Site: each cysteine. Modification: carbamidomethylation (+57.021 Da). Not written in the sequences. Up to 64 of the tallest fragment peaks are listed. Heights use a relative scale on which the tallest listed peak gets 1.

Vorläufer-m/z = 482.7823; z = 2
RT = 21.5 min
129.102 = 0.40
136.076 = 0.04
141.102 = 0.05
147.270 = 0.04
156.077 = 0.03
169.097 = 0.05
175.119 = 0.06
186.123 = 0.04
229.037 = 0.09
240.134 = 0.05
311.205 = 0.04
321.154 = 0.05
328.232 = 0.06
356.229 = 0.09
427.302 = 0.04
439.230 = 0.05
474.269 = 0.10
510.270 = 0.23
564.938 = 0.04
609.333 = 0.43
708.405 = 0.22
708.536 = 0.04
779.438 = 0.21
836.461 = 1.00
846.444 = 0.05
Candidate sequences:
1. KGAVVATYR | very high, 99%
Modifications: none; Elemental formula: C43H73N13O12; Monoisotopic mass: 963.5502 Da; Mass error: -0.1 ppm; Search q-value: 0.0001; Protein match: Deaminated glutathione amidase (NIT1, Q86X76); Taxon: Homo sapiens; Observed mass: 963.550 Da; Order not fixed by the main ion series: T7-Y8
Assigned peaks: 175.119 [y1 +R], 439.230 [y3 +TY], 510.270 [y4 +A], 609.333 [y5 +V], 708.405 [y6 +V], 779.438 [y7 +A], 836.461 [y8 +G], 186.123 [b2 +KG], 356.229 [b4 +AV], 321.154 [y2-NH3], 169.097 [b2-NH3], 240.134 [b3-NH3], 328.232 [a4], 474.269 [precursor-NH3^2], 136.076 [imm. Y]

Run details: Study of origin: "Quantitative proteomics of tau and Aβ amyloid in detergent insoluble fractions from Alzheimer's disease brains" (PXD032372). Sample organism: Homo sapiens. Sample conditions: material: frontal cortex; clinical group: Alzheimer's disease. Digestion of the proteins employed Lys-N. MS2 spectra: HCD, acquired on Orbitrap Eclipse.